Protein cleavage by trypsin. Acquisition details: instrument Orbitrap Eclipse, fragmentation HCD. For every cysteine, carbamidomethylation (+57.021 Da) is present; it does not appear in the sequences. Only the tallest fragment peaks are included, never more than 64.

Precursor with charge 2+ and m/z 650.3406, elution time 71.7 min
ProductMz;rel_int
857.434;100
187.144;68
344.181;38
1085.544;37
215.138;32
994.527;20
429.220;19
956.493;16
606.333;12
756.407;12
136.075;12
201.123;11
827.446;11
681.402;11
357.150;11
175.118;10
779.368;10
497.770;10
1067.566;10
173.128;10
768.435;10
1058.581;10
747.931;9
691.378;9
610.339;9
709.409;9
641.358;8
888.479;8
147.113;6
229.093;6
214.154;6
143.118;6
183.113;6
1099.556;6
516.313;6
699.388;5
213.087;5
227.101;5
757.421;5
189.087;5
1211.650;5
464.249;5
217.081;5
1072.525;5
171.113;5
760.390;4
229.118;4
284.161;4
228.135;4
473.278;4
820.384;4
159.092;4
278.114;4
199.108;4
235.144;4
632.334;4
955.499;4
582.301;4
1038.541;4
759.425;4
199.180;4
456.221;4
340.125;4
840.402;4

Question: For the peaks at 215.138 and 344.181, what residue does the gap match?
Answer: The observed gap, 129.043, agrees with the residue mass of glutamate (E), 129.043.

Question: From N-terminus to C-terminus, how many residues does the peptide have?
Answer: Peptide length = 11 residues.

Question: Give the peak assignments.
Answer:
175.118	y1 +R
516.313	y4 +EIV
857.434	y7 +PED
429.220	y7^2+
956.493	y8 +V
1085.544	y9 +E
215.138	b2 +TI
344.181	b3 +E
840.402	y7-NH3
187.144	a2
199.108	int PE-CO
201.123	int EV-CO
227.101	int PE
229.118	int EV

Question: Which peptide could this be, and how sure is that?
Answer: TIEVPEDEIVR (prob. 0.99)
Another precursor seems to contribute: NNQVLGIGSGSTIVHAVQR, charge 3, m/z 650.69; its peaks: b2 229.093, b3 357.150, b4 456.221, y4 473.278, y5 610.339, y6 709.409, y12 1211.650